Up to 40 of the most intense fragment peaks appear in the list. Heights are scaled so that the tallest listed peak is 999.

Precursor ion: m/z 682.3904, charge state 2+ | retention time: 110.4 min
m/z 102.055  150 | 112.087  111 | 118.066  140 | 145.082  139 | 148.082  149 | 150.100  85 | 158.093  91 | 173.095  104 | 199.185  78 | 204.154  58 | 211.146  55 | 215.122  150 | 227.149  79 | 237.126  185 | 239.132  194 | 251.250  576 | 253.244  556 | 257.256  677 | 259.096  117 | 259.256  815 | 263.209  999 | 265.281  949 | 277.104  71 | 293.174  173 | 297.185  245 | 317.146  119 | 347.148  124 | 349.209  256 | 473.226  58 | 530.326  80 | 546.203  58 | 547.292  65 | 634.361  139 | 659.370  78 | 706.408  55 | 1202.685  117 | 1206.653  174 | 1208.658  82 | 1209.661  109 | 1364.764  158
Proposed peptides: {"(tmtpro)-IESAEELIR": "60%"}
Fragment ions:
mz,ion
102.055,imm E
634.361,b3
112.087,imm R-NH3
158.093,y1-NH3
530.326,y4
659.370,y5

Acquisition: The sample material stems from Cricetulus griseus. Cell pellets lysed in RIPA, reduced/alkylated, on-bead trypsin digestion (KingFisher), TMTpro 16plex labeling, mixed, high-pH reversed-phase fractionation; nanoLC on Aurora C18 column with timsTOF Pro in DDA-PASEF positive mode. Recorded for this sample: run type: fraction series; strain: CHO-K1 GS; material: cells; extract: tryptic peptides, high pH reversed-phase fraction; fraction: fraction 1. For digestion, trypsin was used. The instrument in this experiment was timsTOF Pro.